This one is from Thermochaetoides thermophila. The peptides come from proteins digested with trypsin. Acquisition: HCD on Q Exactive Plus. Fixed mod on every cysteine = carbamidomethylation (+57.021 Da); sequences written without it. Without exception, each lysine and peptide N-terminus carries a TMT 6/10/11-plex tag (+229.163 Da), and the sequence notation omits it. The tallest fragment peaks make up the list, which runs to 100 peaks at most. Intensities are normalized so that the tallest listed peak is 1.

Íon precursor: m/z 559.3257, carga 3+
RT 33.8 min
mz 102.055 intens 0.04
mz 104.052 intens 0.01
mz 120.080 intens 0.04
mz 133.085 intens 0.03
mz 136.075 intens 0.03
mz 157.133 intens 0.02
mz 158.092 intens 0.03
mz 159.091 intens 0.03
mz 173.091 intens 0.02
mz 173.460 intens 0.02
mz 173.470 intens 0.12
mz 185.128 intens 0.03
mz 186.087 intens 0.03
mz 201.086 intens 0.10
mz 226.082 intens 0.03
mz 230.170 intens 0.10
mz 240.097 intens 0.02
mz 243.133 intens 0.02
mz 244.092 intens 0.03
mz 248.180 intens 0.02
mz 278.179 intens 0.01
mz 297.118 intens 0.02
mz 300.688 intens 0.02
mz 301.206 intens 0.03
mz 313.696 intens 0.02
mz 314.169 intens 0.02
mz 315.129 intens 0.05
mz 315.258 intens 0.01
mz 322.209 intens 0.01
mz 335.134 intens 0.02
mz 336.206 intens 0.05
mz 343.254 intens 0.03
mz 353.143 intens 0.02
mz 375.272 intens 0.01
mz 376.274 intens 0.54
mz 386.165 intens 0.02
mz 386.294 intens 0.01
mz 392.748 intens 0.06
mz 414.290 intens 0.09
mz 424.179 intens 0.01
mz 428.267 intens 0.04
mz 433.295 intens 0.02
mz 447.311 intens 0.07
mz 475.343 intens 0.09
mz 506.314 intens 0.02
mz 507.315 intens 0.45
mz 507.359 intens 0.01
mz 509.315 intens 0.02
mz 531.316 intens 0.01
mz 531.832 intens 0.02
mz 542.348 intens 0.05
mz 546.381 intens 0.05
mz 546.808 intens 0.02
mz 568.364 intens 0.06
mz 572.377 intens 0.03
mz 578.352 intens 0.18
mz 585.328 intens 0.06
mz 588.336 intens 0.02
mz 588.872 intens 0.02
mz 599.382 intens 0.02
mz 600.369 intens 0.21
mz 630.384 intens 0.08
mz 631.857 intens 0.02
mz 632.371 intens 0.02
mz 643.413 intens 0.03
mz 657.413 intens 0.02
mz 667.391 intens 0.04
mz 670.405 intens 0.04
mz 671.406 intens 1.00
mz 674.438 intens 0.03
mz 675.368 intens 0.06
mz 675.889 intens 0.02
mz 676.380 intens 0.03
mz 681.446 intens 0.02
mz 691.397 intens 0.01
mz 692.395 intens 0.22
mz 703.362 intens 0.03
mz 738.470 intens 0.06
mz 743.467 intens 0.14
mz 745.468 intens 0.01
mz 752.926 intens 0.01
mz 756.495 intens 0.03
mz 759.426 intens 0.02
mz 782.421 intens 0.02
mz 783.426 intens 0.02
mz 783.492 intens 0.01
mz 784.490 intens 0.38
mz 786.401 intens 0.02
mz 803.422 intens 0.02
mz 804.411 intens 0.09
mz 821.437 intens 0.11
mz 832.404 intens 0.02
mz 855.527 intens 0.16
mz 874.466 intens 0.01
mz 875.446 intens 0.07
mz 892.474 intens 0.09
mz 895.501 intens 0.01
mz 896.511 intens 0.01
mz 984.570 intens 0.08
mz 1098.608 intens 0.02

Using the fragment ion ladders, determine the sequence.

At charge 3+, a precursor m/z of 559.3257 gives a neutral mass of 1674.955 Da.

The y ions, taken from the C-terminus, build up from water plus a proton (19.018):
y1 376.274: +357.256 = K(+229.16)
y2 507.315: +131.041 = M
y3 578.352: +71.037 = A
y4 692.395: +114.043 = N
y5 821.437: +129.042 = E
y6 892.474: +71.037 = A
MH+ exceeds the last y ion by 783.49, corresponding to a stretch of undetermined residues

Reading from the N-terminal end, the b series starts at a proton (1.007):
b1 301.206: +300.199 = A with the terminal +229.16
b2 414.290: +113.084 = L/I
b3 600.369: +186.079 = W
b4 671.406: +71.037 = A
b5 784.490: +113.084 = L/I
b6 855.527: +71.037 = A
b7 984.570: +129.043 = E
b8 1098.608: +114.038 = N
Going from the last b ion to the whole peptide (MH+ minus water): 559.34 = a stretch of undetermined residues

The matched peptide reads ALWAIAENAMK and has a calculated mass of 1674.953 Da. Note that the steps do not separate L from I.

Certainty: 99%
Explained peaks:
102.055 → immonium E
104.052 → immonium M
157.133 → internal AI-CO
158.092 → internal NA-CO
159.091 → immonium W
173.091 → internal AE-CO
185.128 → internal AI
186.087 → internal NA
201.086 → internal AE
226.082 → internal EN-H2O
230.170 → whole tag
244.092 → internal EN
297.118 → internal AEN-H2O
301.206 → b1
314.169 → internal IAE
315.129 → internal AEN
376.274 → y1
386.165 → internal AENA
386.294 → a2
414.290 → b2
507.315 → y2
572.377 → a3
578.352 → y3
600.369 → b3
643.413 → a4
671.406 → b4
675.368 → y4-NH3
692.395 → y4
756.495 → a5
784.490 → b5
803.422 → y5-H2O
804.411 → y5-NH3
821.437 → y5
855.527 → b6
874.466 → y6-H2O
875.446 → y6-NH3
892.474 → y6
984.570 → b7
1098.608 → b8